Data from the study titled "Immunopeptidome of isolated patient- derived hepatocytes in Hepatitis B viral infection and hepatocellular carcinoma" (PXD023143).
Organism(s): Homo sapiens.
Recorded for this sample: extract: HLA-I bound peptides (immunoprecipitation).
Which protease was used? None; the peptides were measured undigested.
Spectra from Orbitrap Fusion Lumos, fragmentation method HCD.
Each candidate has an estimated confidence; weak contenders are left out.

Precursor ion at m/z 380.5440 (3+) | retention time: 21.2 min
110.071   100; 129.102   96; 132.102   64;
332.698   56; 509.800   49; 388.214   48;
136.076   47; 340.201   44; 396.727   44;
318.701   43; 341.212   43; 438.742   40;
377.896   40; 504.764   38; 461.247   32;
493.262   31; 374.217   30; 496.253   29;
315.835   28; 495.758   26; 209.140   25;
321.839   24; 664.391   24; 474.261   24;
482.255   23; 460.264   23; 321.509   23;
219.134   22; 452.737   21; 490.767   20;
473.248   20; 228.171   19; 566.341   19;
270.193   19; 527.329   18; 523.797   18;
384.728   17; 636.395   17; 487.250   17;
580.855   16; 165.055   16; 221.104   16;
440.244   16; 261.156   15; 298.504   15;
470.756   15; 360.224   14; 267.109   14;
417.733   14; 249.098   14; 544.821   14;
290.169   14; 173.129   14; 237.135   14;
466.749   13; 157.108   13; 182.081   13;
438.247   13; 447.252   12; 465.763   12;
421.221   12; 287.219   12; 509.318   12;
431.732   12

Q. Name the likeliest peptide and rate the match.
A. RIKEHQESL
ID confidence: 99%

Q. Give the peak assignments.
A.
mz,ion
110.071,Imm-H
132.102,y1
219.134,y2
270.193,b2
332.698,b5++
388.214,b6-NH3++
396.727,b6++
452.737,b7-NH3++
461.247,b7++
495.758,b8-H2O++
496.253,b8-NH3++
504.764,b8++
509.318,b4-H2O
527.329,b4
636.395,a5
664.391,b5

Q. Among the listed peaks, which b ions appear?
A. b2, b4, b5, b6, b7 and b8.